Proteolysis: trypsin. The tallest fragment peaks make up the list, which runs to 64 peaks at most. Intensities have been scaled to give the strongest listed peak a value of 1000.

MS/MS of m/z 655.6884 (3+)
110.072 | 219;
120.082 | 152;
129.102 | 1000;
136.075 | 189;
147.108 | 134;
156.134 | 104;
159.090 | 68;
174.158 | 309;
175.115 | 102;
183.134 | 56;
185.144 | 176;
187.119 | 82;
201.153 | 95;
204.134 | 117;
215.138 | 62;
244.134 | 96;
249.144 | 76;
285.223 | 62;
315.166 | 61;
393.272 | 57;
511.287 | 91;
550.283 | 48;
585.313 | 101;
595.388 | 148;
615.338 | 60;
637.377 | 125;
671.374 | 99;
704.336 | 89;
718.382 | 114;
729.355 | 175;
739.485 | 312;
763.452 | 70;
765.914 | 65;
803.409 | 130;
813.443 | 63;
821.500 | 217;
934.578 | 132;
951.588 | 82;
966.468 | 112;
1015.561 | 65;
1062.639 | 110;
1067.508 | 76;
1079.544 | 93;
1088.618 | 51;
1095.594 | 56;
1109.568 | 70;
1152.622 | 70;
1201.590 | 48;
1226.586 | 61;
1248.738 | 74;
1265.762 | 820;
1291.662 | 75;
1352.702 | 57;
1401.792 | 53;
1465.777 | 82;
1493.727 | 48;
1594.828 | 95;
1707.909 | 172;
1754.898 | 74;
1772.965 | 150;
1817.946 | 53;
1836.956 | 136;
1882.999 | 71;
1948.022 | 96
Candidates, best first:
* KEIELAEHEM(+15.99)PGLIAIR (99%)
Mods: oxidation on M10
Formula: C86H145N23O27S
Error: +1.7 ppm
Share of listed intensity explained: 21%
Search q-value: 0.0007
Observed mass: 1964.043 Da
Residues the ladder does not order: A6-E7, P11-L13, I14-R17
Interpreted peaks:
ion	m/z
y7	739.485
imm H	110.072
y15	1707.909
y16-CH4SO	1772.965
y16	1836.956
y14	1594.828
b9	1079.544
y13	1465.777
y10	1152.622
y9	1015.561
b7	813.443
b10	1226.586
y12	1352.702
y13-CH4SO	1401.792
y10-CH4SO	1088.618
b13	1493.727